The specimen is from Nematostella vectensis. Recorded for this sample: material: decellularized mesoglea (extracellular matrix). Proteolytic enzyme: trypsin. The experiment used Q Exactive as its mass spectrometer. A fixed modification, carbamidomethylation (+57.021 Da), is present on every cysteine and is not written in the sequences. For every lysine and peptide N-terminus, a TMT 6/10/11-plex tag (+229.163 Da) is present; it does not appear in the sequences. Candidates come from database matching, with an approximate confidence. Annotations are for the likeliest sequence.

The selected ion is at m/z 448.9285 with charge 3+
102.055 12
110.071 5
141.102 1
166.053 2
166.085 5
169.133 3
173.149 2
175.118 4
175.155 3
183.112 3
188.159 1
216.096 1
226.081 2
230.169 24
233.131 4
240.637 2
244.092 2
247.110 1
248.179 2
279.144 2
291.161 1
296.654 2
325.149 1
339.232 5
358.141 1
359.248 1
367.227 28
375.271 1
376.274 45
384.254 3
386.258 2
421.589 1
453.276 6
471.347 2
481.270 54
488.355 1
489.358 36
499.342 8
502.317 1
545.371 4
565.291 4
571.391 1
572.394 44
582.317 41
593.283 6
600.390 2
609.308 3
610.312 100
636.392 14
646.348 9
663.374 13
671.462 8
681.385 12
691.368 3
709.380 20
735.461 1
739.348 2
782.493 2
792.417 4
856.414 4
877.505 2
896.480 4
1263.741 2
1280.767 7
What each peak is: 376.274 = y1+ +K; 489.358 = y2+ +L; 636.392 = y3+ +M[+15.9949]; 735.461 = y4+ +V; 367.227 = b1+ +H; 481.270 = b2+ +N; 610.312 = b3+ +E; 709.380 = b4+ +V; 856.414 = b5+ +M[+15.9949]; 359.248 = y1-NH3+; 471.347 = y2-H2O+; 572.394 = y3-CH4SO+; 671.462 = y4-CH4SO+; 593.283 = b3-NH3+; 296.654 = b3-H2O++; 691.368 = b4-H2O+; 792.417 = b5-CH4SO+; 339.232 = a1+; 453.276 = a2+; 582.317 = a3+; 681.385 = a4+; 216.096 = internal-NE-CO; 226.081 = internal-NE-H2O; 244.092 = internal-NE; 247.110 = internal-VM[+15.9949]; 102.055 = imm E; 110.071 = imm H; 230.169 = whole tag
Candidate: HNEVM[+15.9949]LK
Conf.: high
Modified residues: oxidation on M5 | Chemical formula: C53[13C]8H103N13[15N]2O16S | Precursor error: -0.0 ppm | Backbone bonds with an ion: 6 of 6 | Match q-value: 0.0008 | Protein: Heme-binding protein 1 (NEMVEDRAFT_v1g114661, A7SDW1) | Location: 165-171 | Neutral mass: 1343.764 Da | Residues whose order the peaks leave open: none